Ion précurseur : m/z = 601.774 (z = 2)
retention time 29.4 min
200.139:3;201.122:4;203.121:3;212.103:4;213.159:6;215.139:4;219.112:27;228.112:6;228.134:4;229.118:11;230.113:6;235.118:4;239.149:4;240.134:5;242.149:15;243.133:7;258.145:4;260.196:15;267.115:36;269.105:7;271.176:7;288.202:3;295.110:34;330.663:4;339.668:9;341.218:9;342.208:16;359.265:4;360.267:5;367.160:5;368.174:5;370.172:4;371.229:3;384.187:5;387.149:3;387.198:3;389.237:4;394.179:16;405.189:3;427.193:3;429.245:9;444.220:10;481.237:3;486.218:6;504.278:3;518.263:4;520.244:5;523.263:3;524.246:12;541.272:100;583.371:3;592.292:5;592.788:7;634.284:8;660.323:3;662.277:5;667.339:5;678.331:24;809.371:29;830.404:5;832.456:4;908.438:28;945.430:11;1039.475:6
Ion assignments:
y3+ +PDR 387.198
y4+ +G 444.220
y5+ +P 541.272
y6+ +H 678.331
y6++ 339.668
y7+ +M 809.371
y7++ 405.189
y8+ +V 908.438
y9+ +M 1039.475
y9++ 520.244
b2+ +YM 295.110
b3+ +V 394.179
b5+ +MH 662.277
y3-NH3+ 370.172
y4-NH3+ 427.193
y5-H2O+ 523.263
y5-NH3+ 524.246
y6-H2O+ 660.323
y6-H2O++ 330.663
a2+ 267.115
a5+ 634.284
internal HP 235.118
internal MH 269.105
internal PGPD 367.160
internal VMH 368.174
Candidates, best first:
  YMVMHPGPDR 99%
Elemental formula: C52H79N15O14S2; Order not shown by the fragments: P8-R10

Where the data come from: Conditions of this sample: organism: enrichment culture dominated by Candidatus Alkanivorans nitratireducens; material: enrichment culture cells; treatment: butane and nitrate; time: Phase 1 (nitrate reduction); setting: anaerobic bioreactor. Peptides were produced with trypsin as the protease. The peptide ions were fragmented by HCD; the mass spectrometer was Q Exactive.